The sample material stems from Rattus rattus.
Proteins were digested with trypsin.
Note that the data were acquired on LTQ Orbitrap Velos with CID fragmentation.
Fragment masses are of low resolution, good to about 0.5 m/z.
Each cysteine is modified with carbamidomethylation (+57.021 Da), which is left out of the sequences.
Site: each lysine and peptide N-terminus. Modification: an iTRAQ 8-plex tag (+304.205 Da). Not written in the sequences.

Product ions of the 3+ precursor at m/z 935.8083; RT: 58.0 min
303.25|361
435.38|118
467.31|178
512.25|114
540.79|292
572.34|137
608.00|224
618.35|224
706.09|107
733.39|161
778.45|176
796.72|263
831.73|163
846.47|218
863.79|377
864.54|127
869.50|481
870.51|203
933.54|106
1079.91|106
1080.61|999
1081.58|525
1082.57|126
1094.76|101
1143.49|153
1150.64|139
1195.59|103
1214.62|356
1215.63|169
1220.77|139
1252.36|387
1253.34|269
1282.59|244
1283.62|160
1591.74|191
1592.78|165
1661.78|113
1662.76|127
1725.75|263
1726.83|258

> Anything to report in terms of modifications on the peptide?
Yes, the peptide carries oxidation on M3.

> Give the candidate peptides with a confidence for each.
SAM(ox)AHDPIAPVLSDPHLDTVDQR
Confidence in the match: very high, 99%

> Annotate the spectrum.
[(303.25, "y2"), (435.38, "a2"), (467.31, "b6 2+"), (540.79, "y9 2+"), (572.34, "b8 2+"), (608.00, "b9 2+"), (618.35, "y5"), (706.09, "b11 2+"), (733.39, "y6"), (796.72, "y14 2+"), (831.73, "y15 2+"), (846.47, "y7"), (863.79, "b14 2+"), (933.54, "b6"), (1080.61, "y9"), (1081.58, "y9 13C"), (1094.76, "b18 2+"), (1143.49, "b8"), (1195.59, "y10"), (1214.62, "b9"), (1215.63, "b9 13C"), (1252.36, "b21 2+"), (1282.59, "y11"), (1283.62, "y11 13C"), (1591.74, "y14"), (1592.78, "y14 13C"), (1662.76, "y15")]

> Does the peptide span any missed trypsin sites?
No missed sites.

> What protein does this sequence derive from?
FAM20 C-terminal domain-containing protein (Fam20b, A6ID16, Rattus norvegicus), residues 356 to 378.

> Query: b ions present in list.
b6, b8, b9, b11, b14, b18 and b21.